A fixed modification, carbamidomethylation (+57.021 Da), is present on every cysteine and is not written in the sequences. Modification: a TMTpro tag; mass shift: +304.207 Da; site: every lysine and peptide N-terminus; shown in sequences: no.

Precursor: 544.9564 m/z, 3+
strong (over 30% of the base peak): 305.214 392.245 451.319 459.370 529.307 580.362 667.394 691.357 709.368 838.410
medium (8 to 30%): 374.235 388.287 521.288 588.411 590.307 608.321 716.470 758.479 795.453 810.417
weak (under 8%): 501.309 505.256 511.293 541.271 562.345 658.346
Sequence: SESTEQSEK
P(correct): 0.99
Other contenders: nothing close
Formula: C55[13C]14H115N13[15N]4O27 | Monoisotopic mass: 1631.8499 Da | Precursor error: -1.6 ppm | Cleavages seen: 8 of 8 | Residues the ladder does not order: none
Peaks accounted for: 451.32 y1 | 667.39 y3 | 392.25 b1 | 709.37 b4 | 838.41 b5 | 691.36 b4-H2O | 305.21 whole tag | 580.36 y2 | 521.29 b2 | 608.32 b3 | 810.42 a5 | 795.45 y4 | 590.31 b3-H2O | 562.35 y2-H2O

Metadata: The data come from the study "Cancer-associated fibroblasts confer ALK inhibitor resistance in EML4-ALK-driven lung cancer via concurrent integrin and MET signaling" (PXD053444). Origin (species): Homo sapiens. Recorded for this sample: run type: fraction series; extract: whole proteome (no phospho-enrichment); tmt channels: vehicle (DMSO) or ALK inhibitor (AL1), monoculture or coculture with fibroblasts, 4 replicates each; fraction: 05. Proteolysis was carried out with trypsin. The instrument was Q Exactive.